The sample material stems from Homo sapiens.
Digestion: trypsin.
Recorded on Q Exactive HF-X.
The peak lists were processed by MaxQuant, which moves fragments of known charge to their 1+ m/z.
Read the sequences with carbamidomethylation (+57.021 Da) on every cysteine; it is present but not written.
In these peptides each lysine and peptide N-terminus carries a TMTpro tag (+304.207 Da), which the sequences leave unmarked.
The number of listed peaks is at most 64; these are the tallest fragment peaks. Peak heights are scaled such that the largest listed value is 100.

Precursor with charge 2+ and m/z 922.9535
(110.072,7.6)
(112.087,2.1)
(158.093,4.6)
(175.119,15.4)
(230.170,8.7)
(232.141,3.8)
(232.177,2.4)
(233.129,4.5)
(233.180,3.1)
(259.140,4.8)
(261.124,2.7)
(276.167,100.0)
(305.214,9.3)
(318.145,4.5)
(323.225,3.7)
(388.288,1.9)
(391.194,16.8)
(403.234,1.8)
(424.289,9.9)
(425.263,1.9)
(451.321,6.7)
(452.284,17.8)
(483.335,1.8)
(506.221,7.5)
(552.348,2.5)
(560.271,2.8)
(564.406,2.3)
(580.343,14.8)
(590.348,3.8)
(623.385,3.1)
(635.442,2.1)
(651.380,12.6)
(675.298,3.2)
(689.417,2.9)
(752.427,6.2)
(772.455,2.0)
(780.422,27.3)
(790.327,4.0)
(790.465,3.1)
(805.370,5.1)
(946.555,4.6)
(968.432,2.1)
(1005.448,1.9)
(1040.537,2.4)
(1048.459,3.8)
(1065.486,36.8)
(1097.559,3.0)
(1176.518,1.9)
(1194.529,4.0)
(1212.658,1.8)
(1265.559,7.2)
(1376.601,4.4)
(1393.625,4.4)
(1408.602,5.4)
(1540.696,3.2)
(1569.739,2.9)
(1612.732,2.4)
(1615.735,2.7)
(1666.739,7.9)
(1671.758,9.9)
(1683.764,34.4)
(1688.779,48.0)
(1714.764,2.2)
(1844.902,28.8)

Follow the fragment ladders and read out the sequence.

The precursor's neutral mass is 1843.892 Da, given m/z 922.9535 and charge 2+.

The y series is read from the C-terminus and starts from water plus a proton (19.018):
y1 175.119: +156.101 = R
y2 276.167: +101.048 = T
y3 391.194: +115.027 = D
y4 506.221: +115.027 = D
y? 805.370: +299.149 = perhaps L/I + W (order unknown)
y? 968.432: +163.062 = Y
y? 1065.486: +97.054 = P
y? 1194.529: +129.043 = E
y? 1265.559: +71.030 = A
y? 1393.625: +128.066 = Q
Step from the last y ion to MH+: 451.27 = F with the terminal +304.21

b ions read from the N-terminal end; the starting point is a proton (1.007):
b1 452.284: +451.277 = F with the terminal +304.21
b2 580.343: +128.059 = Q
b3 651.380: +71.037 = A
b4 780.422: +129.042 = E
b6 1040.537: +260.115 = perhaps L/I + M(+15.99), or P + Y (order unknown)
b7 1097.559: +57.022 = G
b? 1569.739: +472.180 = a stretch of undetermined residues
From: last b ion; to: whole peptide (MH+ - H2O); difference: 257.15 = perhaps R + T (order unknown)

The complement of y 506.221 lies 242.13 from b 1097.559: perhaps E + L/I (order unknown)

Combined: FQAEPYG<242.13>DDTR. These steps give only the mass of each gap.

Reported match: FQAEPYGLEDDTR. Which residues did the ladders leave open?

- LE: calculated 242.127, observed 242.13
The whole peptide comes to 1843.891 Da, against 1843.892 measured.

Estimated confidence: 0.99
Ions assigned: 175.119 -> y1 | 276.167 -> y2 | 391.194 -> y3 | 506.221 -> y4 | 805.370 -> y7 | 968.432 -> y8 | 1065.486 -> y9 | 1194.529 -> y10 | 1265.559 -> y11 | 1393.625 -> y12 | 452.284 -> b1 | 580.343 -> b2 | 651.380 -> b3 | 780.422 -> b4 | 1040.537 -> b6 | 1097.559 -> b7 | 1569.739 -> b11 | 158.093 -> y1-NH3 | 259.140 -> y2-NH3 | 1048.459 -> y9-NH3 | 1176.518 -> y10-H2O | 1376.601 -> y12-NH3 | 424.289 -> a1 | 552.348 -> a2 | 623.385 -> a3 | 752.427 -> a4 | 1844.902 -> p | 233.129 -> PY-CO internal | 261.124 -> PY internal | 318.145 -> PYG internal | 560.271 -> PYGLE internal | 675.298 -> PYGLED internal | 112.087 -> immonium R-NH3 | 305.214 -> tag ion